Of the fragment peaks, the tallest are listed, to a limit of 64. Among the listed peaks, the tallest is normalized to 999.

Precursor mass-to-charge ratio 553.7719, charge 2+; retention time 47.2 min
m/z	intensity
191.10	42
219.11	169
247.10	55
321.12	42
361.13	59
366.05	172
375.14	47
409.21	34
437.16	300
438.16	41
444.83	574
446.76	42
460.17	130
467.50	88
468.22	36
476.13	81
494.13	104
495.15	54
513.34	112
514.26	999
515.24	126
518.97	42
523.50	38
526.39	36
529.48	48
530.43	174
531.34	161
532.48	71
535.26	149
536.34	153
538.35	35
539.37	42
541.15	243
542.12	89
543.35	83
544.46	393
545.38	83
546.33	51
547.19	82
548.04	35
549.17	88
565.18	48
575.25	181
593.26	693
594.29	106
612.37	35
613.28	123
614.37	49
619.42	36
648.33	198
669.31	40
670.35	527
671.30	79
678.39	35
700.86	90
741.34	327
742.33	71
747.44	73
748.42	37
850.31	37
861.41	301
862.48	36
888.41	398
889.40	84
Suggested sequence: SMFAGVPTMR(+10.01)
Conf.: firm
Runners-up: n/a
Modifications: a heavy SILAC label on R10
Molecular formula: C41[13C]6H77N9[15N]4O13S2
Calculated mass: 1105.5288 Da
Mass error: +0.4 ppm
Matched intensity: 63%
Cleavages seen: 5 of 9
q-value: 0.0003
Protein: Surfeit locus protein 4 (SURF4, O15260)
Protein positions: 140-149
Order not fixed by the main ion series: S1-M2, P7-R10
Assignments: {"514.26": "y4", "613.28": "y5", "670.35": "y6", "741.34": "y7", "888.41": "y8", "444.83": "y8^2+", "219.11": "b2", "366.05": "b3", "437.16": "b4", "494.13": "b5", "593.26": "b6", "476.13": "b5-18", "575.25": "b6-18", "191.10": "a2", "409.21": "a4", "544.46": "p-18^2+", "438.16": "b4 isotope", "515.24": "y4 isotope", "594.29": "b6 isotope", "614.37": "y5 isotope", "671.30": "y6 isotope", "742.33": "y7 isotope", "889.40": "y8 isotope"}

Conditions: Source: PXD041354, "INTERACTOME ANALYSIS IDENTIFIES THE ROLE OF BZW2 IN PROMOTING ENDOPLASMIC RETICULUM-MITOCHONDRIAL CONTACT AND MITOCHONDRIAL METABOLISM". The biological source of the sample is Homo sapiens. The sample: strain: HEK293; material: cells; genotype: stable BZW2 expression; extract: anti-FLAG immunoprecipitation. The sample was digested using trypsin. Peptides were fragmented with CID and the spectra were recorded on Orbitrap Fusion. Fragment tolerance: 0.5 m/z.